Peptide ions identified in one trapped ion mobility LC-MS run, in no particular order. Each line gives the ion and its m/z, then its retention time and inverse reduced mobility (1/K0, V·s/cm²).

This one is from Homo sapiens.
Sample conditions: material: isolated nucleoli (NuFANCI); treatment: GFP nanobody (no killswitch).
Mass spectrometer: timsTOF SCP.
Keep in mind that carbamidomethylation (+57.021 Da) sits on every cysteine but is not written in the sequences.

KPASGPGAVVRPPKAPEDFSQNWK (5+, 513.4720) RT 30.3 min; 1/K0 = 0.837
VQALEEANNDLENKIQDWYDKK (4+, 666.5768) RT 42.2 min; 1/K0 = 0.889
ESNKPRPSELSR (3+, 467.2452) RT 11.3 min; 1/K0 = 0.791
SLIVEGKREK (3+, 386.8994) RT 12.6 min; 1/K0 = 0.679
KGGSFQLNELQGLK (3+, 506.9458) RT 35.6 min; 1/K0 = 0.745
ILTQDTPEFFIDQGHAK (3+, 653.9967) RT 40.2 min; 1/K0 = 0.921
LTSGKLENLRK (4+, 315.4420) RT 14.9 min; 1/K0 = 0.678
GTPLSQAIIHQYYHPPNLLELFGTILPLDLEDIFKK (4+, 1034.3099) RT 64.2 min; 1/K0 = 1.252
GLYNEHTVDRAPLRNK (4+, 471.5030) RT 18.0 min; 1/K0 = 0.771
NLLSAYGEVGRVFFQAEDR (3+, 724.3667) RT 53.6 min; 1/K0 = 0.974
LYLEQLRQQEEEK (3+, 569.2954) RT 28.4 min; 1/K0 = 0.831
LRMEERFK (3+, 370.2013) RT 16.6 min; 1/K0 = 0.693
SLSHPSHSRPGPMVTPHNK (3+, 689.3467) RT 12.0 min; 1/K0 = 0.892
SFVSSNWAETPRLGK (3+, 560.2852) RT 35.5 min; 1/K0 = 0.807
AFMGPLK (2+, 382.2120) RT 28.4 min; 1/K0 = 0.734
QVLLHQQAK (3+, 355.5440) RT 13.3 min; 1/K0 = 0.716
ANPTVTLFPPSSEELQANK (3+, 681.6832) RT 41.6 min; 1/K0 = 0.862
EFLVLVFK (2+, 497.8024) RT 52.3 min; 1/K0 = 0.839
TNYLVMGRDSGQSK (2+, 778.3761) RT 22.0 min; 1/K0 = 1.078
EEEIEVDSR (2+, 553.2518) RT 17.3 min; 1/K0 = 0.862
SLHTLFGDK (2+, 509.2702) RT 27.0 min; 1/K0 = 0.842
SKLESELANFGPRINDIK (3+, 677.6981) RT 39.6 min; 1/K0 = 0.883
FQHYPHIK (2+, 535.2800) RT 15.3 min; 1/K0 = 0.864
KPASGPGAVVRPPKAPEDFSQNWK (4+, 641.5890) RT 30.1 min; 1/K0 = 0.943
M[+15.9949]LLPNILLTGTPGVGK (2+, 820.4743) RT 52.1 min; 1/K0 = 1.074
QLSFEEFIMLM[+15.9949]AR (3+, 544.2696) RT 56.4 min; 1/K0 = 0.842
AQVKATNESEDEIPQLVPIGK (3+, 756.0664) RT 39.2 min; 1/K0 = 0.913
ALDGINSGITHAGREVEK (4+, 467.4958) RT 24.5 min; 1/K0 = 0.788
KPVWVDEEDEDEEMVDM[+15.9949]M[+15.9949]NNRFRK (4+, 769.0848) RT 41.5 min; 1/K0 = 0.944
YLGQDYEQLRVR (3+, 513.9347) RT 29.5 min; 1/K0 = 0.817
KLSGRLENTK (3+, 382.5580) RT 11.2 min; 1/K0 = 0.737
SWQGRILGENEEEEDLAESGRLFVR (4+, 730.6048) RT 43.6 min; 1/K0 = 0.988
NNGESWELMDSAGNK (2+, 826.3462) RT 31.3 min; 1/K0 = 1.035
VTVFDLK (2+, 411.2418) RT 35.3 min; 1/K0 = 0.746
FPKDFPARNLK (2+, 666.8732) RT 31.5 min; 1/K0 = 0.983
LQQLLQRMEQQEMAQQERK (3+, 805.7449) RT 32.9 min; 1/K0 = 1.019
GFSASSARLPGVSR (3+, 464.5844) RT 27.5 min; 1/K0 = 0.785
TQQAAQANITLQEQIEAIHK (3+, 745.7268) RT 35.8 min; 1/K0 = 0.962
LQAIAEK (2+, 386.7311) RT 18.5 min; 1/K0 = 0.731
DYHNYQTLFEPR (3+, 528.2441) RT 35.5 min; 1/K0 = 0.812
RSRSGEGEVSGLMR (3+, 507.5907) RT 17.1 min; 1/K0 = 0.806
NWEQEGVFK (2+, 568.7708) RT 30.0 min; 1/K0 = 0.899
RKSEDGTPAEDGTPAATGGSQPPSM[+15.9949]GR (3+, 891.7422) RT 13.4 min; 1/K0 = 0.962
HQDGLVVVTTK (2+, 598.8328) RT 21.5 min; 1/K0 = 0.909
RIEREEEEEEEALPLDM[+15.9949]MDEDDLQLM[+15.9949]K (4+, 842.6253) RT 40.2 min; 1/K0 = 0.886
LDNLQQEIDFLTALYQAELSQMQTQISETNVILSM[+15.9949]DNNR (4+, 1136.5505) RT 64.7 min; 1/K0 = 1.265
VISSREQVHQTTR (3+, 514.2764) RT 11.1 min; 1/K0 = 0.803
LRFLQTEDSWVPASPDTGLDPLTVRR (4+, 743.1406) RT 47.8 min; 1/K0 = 0.980
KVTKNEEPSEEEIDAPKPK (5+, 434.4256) RT 15.2 min; 1/K0 = 0.773
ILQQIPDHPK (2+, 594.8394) RT 20.5 min; 1/K0 = 0.932
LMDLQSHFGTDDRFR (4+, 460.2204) RT 33.4 min; 1/K0 = 0.790
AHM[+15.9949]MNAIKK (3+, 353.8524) RT 10.7 min; 1/K0 = 0.653
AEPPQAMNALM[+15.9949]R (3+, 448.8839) RT 25.6 min; 1/K0 = 0.756
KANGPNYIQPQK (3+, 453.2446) RT 14.6 min; 1/K0 = 0.741
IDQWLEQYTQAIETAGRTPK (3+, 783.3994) RT 47.9 min; 1/K0 = 1.013
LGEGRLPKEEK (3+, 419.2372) RT 13.1 min; 1/K0 = 0.742
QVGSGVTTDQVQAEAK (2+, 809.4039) RT 19.1 min; 1/K0 = 1.042
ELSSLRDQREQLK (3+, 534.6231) RT 17.5 min; 1/K0 = 0.807
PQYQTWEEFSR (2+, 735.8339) RT 33.6 min; 1/K0 = 0.988
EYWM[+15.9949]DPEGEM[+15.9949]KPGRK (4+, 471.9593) RT 18.5 min; 1/K0 = 0.739
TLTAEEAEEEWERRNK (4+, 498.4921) RT 27.7 min; 1/K0 = 0.755
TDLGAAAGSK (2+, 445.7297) RT 12.7 min; 1/K0 = 0.773
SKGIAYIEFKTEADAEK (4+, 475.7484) RT 29.2 min; 1/K0 = 0.806
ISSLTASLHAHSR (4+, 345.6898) RT 19.3 min; 1/K0 = 0.683
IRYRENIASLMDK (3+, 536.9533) RT 28.6 min; 1/K0 = 0.805
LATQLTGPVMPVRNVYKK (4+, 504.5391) RT 32.3 min; 1/K0 = 0.758
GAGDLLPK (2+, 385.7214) RT 24.8 min; 1/K0 = 0.730
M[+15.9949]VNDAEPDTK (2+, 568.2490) RT 11.3 min; 1/K0 = 0.849
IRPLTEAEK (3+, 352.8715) RT 15.5 min; 1/K0 = 0.717